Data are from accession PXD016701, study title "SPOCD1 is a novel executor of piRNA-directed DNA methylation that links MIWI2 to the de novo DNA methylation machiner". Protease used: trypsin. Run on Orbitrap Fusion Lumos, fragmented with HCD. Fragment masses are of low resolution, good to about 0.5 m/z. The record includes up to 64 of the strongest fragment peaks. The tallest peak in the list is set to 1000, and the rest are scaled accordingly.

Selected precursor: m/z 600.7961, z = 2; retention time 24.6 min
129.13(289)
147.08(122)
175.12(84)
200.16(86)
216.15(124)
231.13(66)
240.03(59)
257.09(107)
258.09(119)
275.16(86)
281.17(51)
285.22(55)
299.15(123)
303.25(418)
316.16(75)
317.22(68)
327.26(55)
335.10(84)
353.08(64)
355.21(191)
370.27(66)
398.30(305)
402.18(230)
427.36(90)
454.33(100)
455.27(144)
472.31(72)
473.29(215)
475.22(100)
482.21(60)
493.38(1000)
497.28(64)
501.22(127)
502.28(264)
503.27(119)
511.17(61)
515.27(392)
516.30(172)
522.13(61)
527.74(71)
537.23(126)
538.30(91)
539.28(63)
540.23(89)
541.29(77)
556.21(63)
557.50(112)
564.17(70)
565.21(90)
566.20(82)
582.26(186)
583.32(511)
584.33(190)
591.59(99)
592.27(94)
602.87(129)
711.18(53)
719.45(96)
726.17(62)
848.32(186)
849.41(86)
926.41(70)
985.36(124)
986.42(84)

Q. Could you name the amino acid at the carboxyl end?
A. Lysine, K.

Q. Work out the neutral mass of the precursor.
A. The m/z less the proton mass (1.00728), all multiplied by 2, is 1199.578 Da.

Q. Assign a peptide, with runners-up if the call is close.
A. SKHEEDTVQK
Posterior probability: 0.99

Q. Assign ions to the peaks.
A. y_8 2+ (493.38), y_1-H2O (129.13), y_7 (848.32), b_2 (216.15), y_8 (985.36), y_1 (147.08), y_2-NH3 (258.09), y_9 2+ (557.50), y_2-H2O (257.09), a_4 (454.33), y_4 (475.22), precursor-H2O 2+ (591.59), y_6 (719.45), y_2 (275.16), y_7 isotope (849.41), y_8 isotope (986.42), b_3-H2O (335.10), b_8 (926.41), b_3 (353.08), b_6 (726.17), b_4 (482.21)

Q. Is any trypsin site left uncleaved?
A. The chain stayed uncut after K2, which makes 1.

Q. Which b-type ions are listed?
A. b2, b3, b4, b6 and b8.